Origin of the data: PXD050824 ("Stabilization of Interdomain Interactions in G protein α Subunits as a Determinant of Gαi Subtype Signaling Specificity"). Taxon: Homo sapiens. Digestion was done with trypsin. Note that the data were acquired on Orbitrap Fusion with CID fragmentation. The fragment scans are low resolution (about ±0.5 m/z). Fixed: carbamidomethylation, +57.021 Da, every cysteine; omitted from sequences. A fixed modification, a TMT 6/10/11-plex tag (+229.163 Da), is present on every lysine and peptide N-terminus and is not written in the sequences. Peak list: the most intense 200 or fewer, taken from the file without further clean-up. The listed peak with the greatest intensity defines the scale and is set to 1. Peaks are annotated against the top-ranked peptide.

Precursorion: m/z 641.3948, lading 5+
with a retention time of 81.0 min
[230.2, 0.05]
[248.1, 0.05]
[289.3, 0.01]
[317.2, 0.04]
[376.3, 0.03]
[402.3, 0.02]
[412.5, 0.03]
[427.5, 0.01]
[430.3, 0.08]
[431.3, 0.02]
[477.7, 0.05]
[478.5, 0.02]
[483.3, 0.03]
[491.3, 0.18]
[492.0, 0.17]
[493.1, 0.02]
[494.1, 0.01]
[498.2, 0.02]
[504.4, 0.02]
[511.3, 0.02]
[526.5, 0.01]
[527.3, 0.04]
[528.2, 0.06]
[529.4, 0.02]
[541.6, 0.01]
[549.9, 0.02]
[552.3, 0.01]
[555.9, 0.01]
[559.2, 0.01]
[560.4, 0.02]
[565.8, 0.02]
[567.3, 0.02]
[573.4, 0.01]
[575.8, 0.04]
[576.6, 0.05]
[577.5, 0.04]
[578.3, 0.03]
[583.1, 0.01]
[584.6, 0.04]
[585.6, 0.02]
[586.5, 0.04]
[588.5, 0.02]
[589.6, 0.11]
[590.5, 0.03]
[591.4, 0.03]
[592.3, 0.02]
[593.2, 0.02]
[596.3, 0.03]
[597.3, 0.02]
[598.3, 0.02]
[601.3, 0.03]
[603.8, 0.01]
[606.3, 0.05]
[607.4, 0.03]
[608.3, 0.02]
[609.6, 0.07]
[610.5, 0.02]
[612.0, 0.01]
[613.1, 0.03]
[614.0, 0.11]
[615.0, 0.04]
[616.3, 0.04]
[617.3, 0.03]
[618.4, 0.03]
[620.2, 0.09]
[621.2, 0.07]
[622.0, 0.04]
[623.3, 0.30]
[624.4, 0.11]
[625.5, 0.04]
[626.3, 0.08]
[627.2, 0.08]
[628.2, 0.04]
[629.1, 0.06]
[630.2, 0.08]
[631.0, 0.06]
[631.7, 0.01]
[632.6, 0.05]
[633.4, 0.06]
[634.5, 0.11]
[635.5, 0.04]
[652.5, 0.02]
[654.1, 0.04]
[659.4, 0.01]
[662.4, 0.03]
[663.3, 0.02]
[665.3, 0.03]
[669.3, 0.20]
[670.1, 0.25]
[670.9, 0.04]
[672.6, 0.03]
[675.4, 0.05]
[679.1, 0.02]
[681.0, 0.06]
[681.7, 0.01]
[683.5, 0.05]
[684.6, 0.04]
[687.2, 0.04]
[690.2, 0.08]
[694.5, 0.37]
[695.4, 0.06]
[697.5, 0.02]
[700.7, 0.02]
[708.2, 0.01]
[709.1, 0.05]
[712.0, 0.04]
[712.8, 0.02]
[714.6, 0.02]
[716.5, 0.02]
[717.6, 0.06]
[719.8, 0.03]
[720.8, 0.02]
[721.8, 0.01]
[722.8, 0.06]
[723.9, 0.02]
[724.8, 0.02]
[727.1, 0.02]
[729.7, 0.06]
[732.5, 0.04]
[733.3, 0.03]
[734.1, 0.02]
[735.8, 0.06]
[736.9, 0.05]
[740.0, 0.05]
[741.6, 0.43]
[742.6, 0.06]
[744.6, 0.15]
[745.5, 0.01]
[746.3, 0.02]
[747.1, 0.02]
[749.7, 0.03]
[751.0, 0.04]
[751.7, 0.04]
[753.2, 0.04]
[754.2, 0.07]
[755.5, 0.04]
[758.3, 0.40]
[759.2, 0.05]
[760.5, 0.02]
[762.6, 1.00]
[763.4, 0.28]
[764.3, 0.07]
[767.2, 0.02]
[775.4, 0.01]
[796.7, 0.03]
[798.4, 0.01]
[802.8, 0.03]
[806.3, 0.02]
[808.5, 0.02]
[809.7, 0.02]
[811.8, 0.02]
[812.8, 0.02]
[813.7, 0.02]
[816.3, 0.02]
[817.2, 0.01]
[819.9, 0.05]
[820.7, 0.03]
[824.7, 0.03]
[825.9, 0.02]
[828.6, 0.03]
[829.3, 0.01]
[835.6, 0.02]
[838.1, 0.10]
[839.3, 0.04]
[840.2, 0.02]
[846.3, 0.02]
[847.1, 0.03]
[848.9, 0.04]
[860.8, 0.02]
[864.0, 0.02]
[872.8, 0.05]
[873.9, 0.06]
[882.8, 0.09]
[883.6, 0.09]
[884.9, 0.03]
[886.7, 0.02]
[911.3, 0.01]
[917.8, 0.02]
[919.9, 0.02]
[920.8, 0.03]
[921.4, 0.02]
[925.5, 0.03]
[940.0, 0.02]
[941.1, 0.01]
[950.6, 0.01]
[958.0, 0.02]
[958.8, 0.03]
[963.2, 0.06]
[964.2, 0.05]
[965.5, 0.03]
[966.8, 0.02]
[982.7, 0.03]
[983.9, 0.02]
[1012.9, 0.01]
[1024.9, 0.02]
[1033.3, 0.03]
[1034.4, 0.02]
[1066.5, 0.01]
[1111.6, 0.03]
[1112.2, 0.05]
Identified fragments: 528.2 is y5+, 669.3 is y11++, 741.6 is y18+++, 317.2 is b1+, 430.3 is b2+, 491.3 is b5++, 623.3 is b12+++, 529.4 is y5+ isotope
Proposed peptide: SLPPKPTVSSGKPSVAPKPAANR
Assignment confidence: 0.99
PTMs: only the fixed ones
Share of listed intensity explained: 13%
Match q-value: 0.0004
Stretches of unproven order: P3-K5, P6-K12, P13-K18, P19-R23